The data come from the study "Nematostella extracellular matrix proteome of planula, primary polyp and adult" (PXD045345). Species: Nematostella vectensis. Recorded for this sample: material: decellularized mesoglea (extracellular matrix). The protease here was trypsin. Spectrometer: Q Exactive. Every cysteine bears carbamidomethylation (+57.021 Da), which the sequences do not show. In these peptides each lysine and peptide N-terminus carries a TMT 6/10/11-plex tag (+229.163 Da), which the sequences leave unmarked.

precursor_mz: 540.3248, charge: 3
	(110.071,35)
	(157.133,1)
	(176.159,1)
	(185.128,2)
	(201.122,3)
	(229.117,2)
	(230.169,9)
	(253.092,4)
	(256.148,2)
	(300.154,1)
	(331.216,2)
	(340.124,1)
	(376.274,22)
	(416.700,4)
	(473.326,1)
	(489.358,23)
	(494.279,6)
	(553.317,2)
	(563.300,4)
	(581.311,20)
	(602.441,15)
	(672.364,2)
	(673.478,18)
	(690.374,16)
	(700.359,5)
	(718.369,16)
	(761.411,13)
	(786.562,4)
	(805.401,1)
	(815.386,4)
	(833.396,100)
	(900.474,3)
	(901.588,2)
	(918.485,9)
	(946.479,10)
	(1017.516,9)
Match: TYSHDIALLK (0.99)
Modifications: only the fixed ones; Chemical formula: C69[13C]8H125N15[15N]2O20; Matched intensity: 93%; Protein match: Peptidase S1 domain-containing protein (NEMVEDRAFT_v1g229711, A7S9K6); Location: 113-122; Observed mass: 1617.953 Da
What each peak is:
- y1 +K, 376.27
- y2 +L, 489.36
- y3 +L, 602.44
- y4 +A, 673.48
- y5 +I, 786.56
- y6 +D, 901.59
- b1 +T, 331.22
- b2 +Y, 494.28
- b3 +S, 581.31
- b4 +H, 718.37
- b5 +D, 833.40
- b6 +I, 946.48
- b7 +A, 1017.52
- b3-H2O, 563.30
- b4-H2O, 700.36
- b5-H2O, 815.39
- a3, 553.32
- a4, 690.37
- a5, 805.40
- a6, 918.49
- internal IA-CO, 157.13
- internal IA, 185.13
- internal DI-CO, 201.12
- internal DI, 229.12
- internal HD, 253.09
- internal DIA, 300.15
- internal SHD, 340.12
- immonium H, 110.07
- cleaved tag, 230.17